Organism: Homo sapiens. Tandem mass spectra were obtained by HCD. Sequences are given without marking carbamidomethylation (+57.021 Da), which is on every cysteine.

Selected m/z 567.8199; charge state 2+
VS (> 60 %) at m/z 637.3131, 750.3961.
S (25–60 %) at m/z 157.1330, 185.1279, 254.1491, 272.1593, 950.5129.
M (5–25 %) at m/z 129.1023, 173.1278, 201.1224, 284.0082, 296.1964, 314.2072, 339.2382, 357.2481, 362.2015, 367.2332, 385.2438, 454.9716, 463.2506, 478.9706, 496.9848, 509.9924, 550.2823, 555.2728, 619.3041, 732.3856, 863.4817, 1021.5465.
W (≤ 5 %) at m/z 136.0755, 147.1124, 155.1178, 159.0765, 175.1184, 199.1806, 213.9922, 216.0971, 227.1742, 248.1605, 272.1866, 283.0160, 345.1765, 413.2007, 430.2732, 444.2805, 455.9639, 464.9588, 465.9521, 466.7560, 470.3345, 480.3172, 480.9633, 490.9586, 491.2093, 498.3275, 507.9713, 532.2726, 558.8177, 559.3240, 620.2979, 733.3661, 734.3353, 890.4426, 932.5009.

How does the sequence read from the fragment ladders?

The uncharged mass of the precursor at m/z 567.8199 (2+) is 1133.625 Da.

The y ladder begins at 19.018 (water plus a proton) and is read from the C-terminus:
y1 147.1124: +128.0946 = K
y2 248.1605: +101.0481 = T
y3 362.2015: +114.0410 = N
y4 463.2506: +101.0491 = T
y5 550.2823: +87.0317 = S
y6 637.3131: +87.0308 = S
y7 750.3961: +113.0830 = L/I
y8 863.4817: +113.0856 = L/I
y9 950.5129: +87.0312 = S
y10 1021.5465: +71.0336 = A
Whole peptide (MH+) minus the last y ion: 113.09 = L/I

Beginning at a proton (1.007), read the b ions from the N-terminus:
b2 185.1279: +184.1206 = a gap that could be A + L/I
b3 272.1593: +87.0314 = S
b4 385.2438: +113.0845 = L/I
b5 498.3275: +113.0837 = L/I

Assigned peptide LASLISSTNTK, theoretical mass 1133.629 Da. Caveat: nothing in these steps tells L from I.

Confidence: very high
Marked peaks: y1-H2O (129.1023), y1 (147.1124), a2 (157.1330), internal-AS (159.0765), internal-SL-CO (173.1278), b2 (185.1279), internal-LI-CO (199.1806), internal-SL (201.1224), internal-TN (216.0971), internal-LI (227.1742), y2 (248.1605), b3-H2O (254.1491), b3 (272.1593), internal-SLI-H2O (296.1964), internal-SLI (314.2072), y3-NH3 (345.1765), a4 (357.2481), y3 (362.2015), b4-H2O (367.2332), b4 (385.2438), y4 (463.2506), y9-H2O++ (466.7560), a5 (470.3345), b5-H2O (480.3172), b5 (498.3275), y5-H2O (532.2726), y5 (550.2823), precursor-H2O++ (558.8177), precursor-H2O++ isotope (559.3240), y6-H2O (619.3041), y6 (637.3131), y7-H2O (732.3856), y7-NH3 (733.3661), y7 (750.3961), y8 (863.4817), y9-H2O (932.5009), y9 (950.5129), y10 (1021.5465)